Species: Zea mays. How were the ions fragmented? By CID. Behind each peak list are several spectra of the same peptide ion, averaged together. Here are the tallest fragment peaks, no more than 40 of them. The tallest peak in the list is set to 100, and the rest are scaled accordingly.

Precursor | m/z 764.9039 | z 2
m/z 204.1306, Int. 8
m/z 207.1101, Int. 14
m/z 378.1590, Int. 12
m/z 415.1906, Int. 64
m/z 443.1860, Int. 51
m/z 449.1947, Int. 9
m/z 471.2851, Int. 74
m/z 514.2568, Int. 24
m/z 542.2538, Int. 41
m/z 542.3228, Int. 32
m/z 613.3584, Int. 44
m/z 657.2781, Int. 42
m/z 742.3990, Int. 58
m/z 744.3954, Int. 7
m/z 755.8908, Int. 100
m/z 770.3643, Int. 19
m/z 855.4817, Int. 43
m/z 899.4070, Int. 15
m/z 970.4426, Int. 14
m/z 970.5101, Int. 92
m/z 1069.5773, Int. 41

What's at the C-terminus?
K (lysine).

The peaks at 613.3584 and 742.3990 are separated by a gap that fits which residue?
Observed 129.0406, residue mass 129.0426, matched to glutamate (E).

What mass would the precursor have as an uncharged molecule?
It comes to 1527.793 Da, via (m/z − 1.00728) × 2.

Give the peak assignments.
y2	204.13
internal YVD	378.16
b4-NH3	443.19
internal AYVD	449.19
y5	471.29
b5-NH3	542.25
y6	542.32
y7	613.36
b6-NH3	657.28
y8	742.40
parent-H2O^2	755.89
b7-NH3	770.36
y9	855.48
b8-NH3	899.41
b9-NH3	970.44
y10	970.51
y11	1069.58

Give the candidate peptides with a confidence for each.
- QPAYVDLEAAPAVGK: very high

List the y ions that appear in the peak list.
y2, y5, y6, y7, y8, y9, y10 and y11.

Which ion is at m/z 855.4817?
That peak, m/z 855.4817, is y9: the last 9 residues (LEAAPAVGK), charge 1+.

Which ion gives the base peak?
Ion parent-H2O^2 is the peak at m/z 755.8908: the whole peptide after loss of water.